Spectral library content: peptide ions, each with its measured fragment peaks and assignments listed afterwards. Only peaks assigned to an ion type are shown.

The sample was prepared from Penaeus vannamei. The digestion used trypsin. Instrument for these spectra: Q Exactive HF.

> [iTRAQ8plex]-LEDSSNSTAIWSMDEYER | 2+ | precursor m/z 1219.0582
136.076/14 = imm. Y
159.091/14 = imm. W
175.119/78 = y1
287.133/8 = y2-NH3
390.295/24 = a1
418.290/100 = b1
467.224/32 = y3
519.339/12 = a2
547.333/40 = b2
578.261/10 = y4-H2O
596.267/87 = y4
662.362/69 = b3
711.295/19 = y5
749.392/12 = b4
842.333/11 = y6
929.362/29 = y7
950.463/12 = b6
1037.491/12 = b7
1115.444/36 = y8
1120.528/9 = b8-H2O
1121.513/8 = b8-NH3
1191.561/11 = b9-H2O
1209.583/23 = b9
1210.538/25 = parent-NH3^2
1211.526/12 = y9-NH3
1228.520/16 = y9
1299.558/18 = y10
1322.660/12 = b10
1323.664/16 = b10 M+1
1487.620/10 = y12
1601.657/9 = y13
1688.705/10 = y14
1758.713/8 = y15-NH3
1775.741/19 = y15
1776.752/22 = y15 M+1
2019.849/11 = y17
Match probability: 0.99